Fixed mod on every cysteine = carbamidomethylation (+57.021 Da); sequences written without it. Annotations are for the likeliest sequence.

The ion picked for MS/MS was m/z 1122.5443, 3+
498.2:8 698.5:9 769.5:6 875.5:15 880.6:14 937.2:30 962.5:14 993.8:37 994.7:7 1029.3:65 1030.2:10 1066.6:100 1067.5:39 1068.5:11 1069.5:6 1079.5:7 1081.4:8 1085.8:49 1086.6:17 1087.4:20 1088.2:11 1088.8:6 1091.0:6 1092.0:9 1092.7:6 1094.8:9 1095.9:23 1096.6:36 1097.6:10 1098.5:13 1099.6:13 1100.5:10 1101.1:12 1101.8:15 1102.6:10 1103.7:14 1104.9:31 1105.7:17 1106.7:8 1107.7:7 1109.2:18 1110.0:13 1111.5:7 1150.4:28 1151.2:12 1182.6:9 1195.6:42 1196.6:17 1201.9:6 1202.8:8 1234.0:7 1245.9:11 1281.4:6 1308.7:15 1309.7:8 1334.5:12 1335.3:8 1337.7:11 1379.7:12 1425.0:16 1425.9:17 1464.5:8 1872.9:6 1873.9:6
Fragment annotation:
- 498.2: y3
- 698.5: y5
- 769.5: y6
- 875.5: b9
- 962.5: b10
- 993.8: b19(2+)
- 1029.3: b20(2+)
- 1066.6: y9
- 1067.5: y9 13C
- 1085.8: b21(2+)
- 1195.6: y10
- 1196.6: y10 13C
- 1202.8: y21(2+)
- 1308.7: y11
- 1309.7: y11 13C
- 1379.7: y12
- 1425.9: b28-H2O(2+)
- 1873.9: b18
ID: EAAYQAGLASPEN[+0.9840]SEQLIIALEPEAASIYCR (low) / EAAYQAGLASPENSEQ[+0.9840]LIIALEPEAASIYCR (very low) / EAAYQAGLASPENSEQLIIALEPEAASIYCR isolated at M+1 (very low)
Measured neutral mass: 3364.611 Da

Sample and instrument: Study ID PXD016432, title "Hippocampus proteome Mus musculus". Derived from Mus musculus. Digestion protease: trypsin. The instrument in this experiment was Orbitrap Fusion ETD; ions were fragmented by CID. Fragment tolerance: 0.5 m/z.